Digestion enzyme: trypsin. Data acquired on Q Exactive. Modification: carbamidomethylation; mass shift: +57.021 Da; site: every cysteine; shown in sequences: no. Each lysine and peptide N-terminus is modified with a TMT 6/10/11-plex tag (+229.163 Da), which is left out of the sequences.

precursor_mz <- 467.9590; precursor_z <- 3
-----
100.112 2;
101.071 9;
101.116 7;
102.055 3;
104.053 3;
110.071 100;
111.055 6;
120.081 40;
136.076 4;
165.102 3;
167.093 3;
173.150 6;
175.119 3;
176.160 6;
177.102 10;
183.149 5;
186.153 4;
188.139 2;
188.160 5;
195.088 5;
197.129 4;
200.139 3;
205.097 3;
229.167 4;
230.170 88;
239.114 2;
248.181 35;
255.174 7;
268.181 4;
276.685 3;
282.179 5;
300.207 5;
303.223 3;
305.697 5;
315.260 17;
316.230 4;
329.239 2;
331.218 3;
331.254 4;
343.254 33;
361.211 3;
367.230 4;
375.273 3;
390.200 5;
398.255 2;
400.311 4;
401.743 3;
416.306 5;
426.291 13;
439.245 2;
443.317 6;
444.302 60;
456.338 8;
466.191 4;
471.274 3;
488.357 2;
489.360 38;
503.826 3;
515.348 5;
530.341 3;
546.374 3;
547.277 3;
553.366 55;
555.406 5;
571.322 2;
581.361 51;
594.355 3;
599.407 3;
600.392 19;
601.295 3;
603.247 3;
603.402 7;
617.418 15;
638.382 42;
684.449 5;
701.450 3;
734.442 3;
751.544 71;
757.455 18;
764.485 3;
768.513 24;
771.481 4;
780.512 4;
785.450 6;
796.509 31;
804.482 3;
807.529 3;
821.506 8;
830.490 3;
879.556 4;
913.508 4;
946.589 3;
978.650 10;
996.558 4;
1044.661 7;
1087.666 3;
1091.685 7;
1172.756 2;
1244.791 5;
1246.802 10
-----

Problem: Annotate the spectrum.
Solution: 110.071 H immonium | 230.170 intact tag | 444.302 b2 | 553.366 a3 | 581.361 b3 | 638.382 b4 | 120.081 F immonium | 489.360 y2 | 343.254 b1 | 600.392 y3-17 | 757.455 a5 | 315.260 a1 | 617.418 y3 | 426.291 b2-18 | 177.102 GF-28 internal | 101.071 Q immonium | 821.506 y5 | 785.450 b5 | 416.306 a2 | 195.088 HG internal | 282.179 b3-18^2 | 913.508 b6 | 205.097 GF internal | 167.093 HG-28 internal | 764.485 y4 | 804.482 y5-17 | 599.407 y3-18 | 471.274 y6-17^2 | 239.114 TH internal

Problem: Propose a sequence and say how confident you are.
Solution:
- ITHGFQLK: 0.99

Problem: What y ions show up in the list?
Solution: y2, y3, y4 and y5.

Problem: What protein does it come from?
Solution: CCR4-NOT transcription complex subunit 6-like (CNOT6L, Q96LI5), residues 460 to 467.

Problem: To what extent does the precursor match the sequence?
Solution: Computed m/z 467.9588, giving +0.4 ppm error.